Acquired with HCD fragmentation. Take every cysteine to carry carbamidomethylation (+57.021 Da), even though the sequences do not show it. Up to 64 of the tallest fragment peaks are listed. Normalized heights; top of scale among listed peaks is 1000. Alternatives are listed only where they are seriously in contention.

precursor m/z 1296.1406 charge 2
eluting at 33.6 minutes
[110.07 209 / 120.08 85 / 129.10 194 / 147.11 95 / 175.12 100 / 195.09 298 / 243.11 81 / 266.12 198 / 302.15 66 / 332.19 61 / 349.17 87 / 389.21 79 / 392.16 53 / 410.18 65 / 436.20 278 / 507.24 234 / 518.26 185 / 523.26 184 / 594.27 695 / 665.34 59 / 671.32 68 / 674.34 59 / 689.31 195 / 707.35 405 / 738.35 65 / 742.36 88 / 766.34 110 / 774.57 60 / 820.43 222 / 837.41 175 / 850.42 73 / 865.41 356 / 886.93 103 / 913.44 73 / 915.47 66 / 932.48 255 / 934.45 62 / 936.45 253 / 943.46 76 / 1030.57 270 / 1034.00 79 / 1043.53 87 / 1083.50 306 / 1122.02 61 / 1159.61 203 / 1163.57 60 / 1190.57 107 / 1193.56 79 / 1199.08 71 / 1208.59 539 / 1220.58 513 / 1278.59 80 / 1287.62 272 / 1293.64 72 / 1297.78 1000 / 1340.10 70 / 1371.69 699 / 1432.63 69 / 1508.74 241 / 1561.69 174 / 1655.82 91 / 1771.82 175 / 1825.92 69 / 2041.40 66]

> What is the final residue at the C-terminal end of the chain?
K = lysine.

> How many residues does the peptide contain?
25 amino acid residues.

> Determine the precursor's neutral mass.
Computed: 2590.267 Da. Method: (m/z − 1.00728) × 2.

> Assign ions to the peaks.
147.11 [y1], 349.17 [y3], 436.20 [y4], 507.24 [y5], 594.27 [y6], 707.35 [y7], 820.43 [y8], 1030.57 [y10], 1159.61 [y11], 1371.69 [y13], 1508.74 [y14], 1655.82 [y15], 1825.92 [y17], 1163.57 [y22++], 195.09 [b2], 266.12 [b3], 410.18 [b5], 523.26 [b6], 766.34 [b8], 865.41 [b9], 936.45 [b10], 1083.50 [b11], 1220.58 [b12], 1432.63 [b14], 1561.69 [b15], 1771.82 [b17], 129.10 [y1-H2O], 1190.57 [y23-NH3++], 392.16 [b5-H2O], 934.45 [b18-NH3++], 1034.00 [b20-H2O++], 738.35 [a8], 837.41 [a9], 1287.62 [prec-NH3++], 665.34 [PDEPII internal], 110.07 [imm(H)], 120.08 [imm(F)]

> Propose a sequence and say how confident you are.
1. GHAGSINEVAFHPDEPIIISASSDK (0.99)

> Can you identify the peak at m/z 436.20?
Ion: y4. m/z: 436.20. Corresponds to the last 4 residues (SSDK), charge 1+.

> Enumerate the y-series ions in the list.
y1, y3, y4, y5, y6, y7, y8, y10, y11, y13, y14, y15, y17 and y22.

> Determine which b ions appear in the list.
b2, b3, b5, b6, b8, b9, b10, b11, b12, b14, b15 and b17.